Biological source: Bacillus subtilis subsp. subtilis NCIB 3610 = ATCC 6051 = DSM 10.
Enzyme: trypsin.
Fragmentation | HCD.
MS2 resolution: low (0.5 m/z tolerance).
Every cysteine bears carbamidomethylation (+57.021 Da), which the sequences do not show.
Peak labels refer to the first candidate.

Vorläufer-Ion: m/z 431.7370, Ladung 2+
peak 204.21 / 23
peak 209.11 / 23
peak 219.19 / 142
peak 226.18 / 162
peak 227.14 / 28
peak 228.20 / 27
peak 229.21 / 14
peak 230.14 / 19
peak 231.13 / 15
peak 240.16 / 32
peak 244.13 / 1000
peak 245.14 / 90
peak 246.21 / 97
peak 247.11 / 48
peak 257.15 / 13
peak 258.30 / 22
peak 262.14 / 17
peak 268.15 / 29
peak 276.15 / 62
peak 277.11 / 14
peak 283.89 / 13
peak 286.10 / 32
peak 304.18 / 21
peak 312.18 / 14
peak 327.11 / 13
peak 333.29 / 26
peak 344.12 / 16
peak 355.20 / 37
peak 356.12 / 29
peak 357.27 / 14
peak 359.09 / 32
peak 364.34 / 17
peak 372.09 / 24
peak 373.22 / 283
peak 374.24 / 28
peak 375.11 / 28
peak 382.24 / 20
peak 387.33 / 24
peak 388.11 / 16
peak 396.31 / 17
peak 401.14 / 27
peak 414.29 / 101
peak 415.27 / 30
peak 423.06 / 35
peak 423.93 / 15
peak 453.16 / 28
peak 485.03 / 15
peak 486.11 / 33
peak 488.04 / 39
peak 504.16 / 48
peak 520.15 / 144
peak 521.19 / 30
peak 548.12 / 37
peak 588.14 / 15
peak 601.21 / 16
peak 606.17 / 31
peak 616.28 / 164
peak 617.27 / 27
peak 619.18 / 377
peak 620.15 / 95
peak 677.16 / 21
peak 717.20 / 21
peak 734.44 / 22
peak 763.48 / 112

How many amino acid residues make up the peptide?
7 residues.

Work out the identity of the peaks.
  244.13 y2
  619.18 b5
  373.22 y6-H2O++
  616.28 y5
  226.18 y2-H2O
  219.19 a2
  763.48 y6
  620.15 b5 iso1
  247.11 b2
  504.16 b4
  486.11 b4-H2O
  359.09 y3
  617.27 y5 iso1

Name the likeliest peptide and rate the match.
* VFKEDPK, 0.99

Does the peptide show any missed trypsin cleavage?
Cleavage did not occur after K3; the total is 1.

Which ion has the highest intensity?
The ion observed at m/z 244.13 is y2. It represents the last 2 residues (PK), charge 1+.

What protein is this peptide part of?
Stage II sporulation protein B (spoIIB, P37575), residues 78 to 84.

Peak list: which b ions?
b2, b4 and b5.